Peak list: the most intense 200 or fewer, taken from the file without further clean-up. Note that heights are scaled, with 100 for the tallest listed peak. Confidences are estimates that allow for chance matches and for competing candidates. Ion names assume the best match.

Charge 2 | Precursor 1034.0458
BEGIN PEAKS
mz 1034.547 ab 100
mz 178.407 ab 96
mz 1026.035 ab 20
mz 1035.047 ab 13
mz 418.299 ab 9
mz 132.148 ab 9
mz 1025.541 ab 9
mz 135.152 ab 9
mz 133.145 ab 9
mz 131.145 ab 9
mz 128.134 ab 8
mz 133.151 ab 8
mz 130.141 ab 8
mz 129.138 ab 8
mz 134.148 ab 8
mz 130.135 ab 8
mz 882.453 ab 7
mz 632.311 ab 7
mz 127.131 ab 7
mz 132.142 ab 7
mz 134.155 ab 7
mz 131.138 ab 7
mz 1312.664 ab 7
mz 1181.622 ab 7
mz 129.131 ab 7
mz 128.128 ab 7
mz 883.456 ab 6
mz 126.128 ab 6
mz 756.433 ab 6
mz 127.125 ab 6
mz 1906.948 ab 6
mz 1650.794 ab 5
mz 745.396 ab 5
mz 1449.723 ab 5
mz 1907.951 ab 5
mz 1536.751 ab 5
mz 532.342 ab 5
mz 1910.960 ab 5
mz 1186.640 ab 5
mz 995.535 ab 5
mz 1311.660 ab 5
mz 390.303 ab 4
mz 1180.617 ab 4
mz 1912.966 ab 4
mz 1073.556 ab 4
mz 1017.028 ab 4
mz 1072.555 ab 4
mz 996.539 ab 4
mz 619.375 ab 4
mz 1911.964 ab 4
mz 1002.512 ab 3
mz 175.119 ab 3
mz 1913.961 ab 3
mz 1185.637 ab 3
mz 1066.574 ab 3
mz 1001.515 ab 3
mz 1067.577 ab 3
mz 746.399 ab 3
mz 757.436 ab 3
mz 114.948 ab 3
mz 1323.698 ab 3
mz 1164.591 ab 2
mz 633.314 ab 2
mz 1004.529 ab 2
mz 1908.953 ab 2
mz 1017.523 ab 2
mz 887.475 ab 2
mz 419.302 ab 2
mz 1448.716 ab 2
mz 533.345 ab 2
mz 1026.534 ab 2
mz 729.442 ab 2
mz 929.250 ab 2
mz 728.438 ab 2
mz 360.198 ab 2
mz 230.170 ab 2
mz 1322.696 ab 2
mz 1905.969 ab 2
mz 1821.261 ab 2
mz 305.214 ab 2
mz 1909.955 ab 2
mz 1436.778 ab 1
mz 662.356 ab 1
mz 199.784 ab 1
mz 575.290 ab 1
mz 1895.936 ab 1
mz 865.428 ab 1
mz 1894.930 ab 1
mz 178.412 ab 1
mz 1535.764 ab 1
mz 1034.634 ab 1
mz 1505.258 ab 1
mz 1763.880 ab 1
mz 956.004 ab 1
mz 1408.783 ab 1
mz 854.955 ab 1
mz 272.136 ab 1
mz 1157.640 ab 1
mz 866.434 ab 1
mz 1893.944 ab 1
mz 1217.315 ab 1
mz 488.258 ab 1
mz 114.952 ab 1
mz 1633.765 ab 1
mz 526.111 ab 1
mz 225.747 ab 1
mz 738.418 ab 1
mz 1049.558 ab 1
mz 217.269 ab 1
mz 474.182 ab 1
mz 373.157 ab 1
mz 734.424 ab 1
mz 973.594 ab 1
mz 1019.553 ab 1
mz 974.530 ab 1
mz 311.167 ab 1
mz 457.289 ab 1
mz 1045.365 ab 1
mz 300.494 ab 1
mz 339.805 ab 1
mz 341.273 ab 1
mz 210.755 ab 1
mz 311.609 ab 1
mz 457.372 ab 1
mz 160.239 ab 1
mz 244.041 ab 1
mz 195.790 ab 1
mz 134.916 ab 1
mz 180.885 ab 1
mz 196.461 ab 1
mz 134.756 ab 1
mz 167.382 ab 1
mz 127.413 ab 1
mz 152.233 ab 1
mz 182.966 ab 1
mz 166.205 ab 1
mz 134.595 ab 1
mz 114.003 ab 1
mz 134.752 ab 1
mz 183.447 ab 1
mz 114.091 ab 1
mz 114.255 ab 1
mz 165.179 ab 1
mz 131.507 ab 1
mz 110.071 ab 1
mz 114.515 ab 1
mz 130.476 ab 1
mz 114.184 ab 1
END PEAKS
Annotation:
175.119 y1+ +R
360.198 y3+ +AN
488.258 y4+ +Q
575.290 y5+ +S
632.311 y6+ +G
745.396 y7+ +L
882.453 y8+ +H
995.535 y9+ +L
1066.574 y10+ +A
1180.617 y11+ +N
1311.660 y12+ +M
1448.716 y13+ +H
418.299 b1+ +(tmtpro)-L
532.342 b2+ +N
619.375 b3+ +S
756.433 b4+ +H
887.475 b5+ +M
1001.515 b6+ +N
1072.555 b7+ +A
1185.637 b8+ +L
1322.696 b9+ +H
272.136 y2-NH3+
865.428 y8-NH3+
1049.558 y10-NH3+
738.418 b4-H2O+
390.303 a1+
728.438 a4+
1157.640 a8+
1025.541 p-NH3++
110.071 H immonium
305.214 cleaved tag
126.128 tag reporter
127.125 tag reporter
127.131 tag reporter
128.128 tag reporter
128.134 tag reporter
129.131 tag reporter
129.138 tag reporter
130.135 tag reporter
130.141 tag reporter
131.138 tag reporter
131.145 tag reporter
132.142 tag reporter
132.148 tag reporter
133.145 tag reporter
133.151 tag reporter
134.148 tag reporter
134.155 tag reporter
135.152 tag reporter
419.302 b1+ isotope
533.345 b2+ isotope
633.314 y6+ isotope
746.399 y7+ isotope
757.436 b4+ isotope
866.434 y8-NH3+ isotope
883.456 y8+ isotope
996.539 y9+ isotope
1002.512 b6+ isotope
1026.035 p-NH3++ isotope
1026.534 p-NH3++ 2nd isotope
1067.577 y10+ isotope
1073.556 b7+ isotope
1186.640 b8+ isotope
1312.664 y12+ isotope
Peptide: (tmtpro)-LNSHMNALHLGSQANR - 0.99
PTMs: a TMTpro tag on the N-terminus
Formula: C80[13C]7H144N28[15N]2O26S
Calculated mass: 2066.0764 Da
Share of listed intensity explained: 48%
Bonds covered: 14 of 15
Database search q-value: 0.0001
Precursor neutral mass: 2066.077 Da

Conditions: Sample from Homo sapiens. Digestion of the proteins employed trypsin. MS2 spectra: HCD, acquired on Orbitrap Fusion Lumos.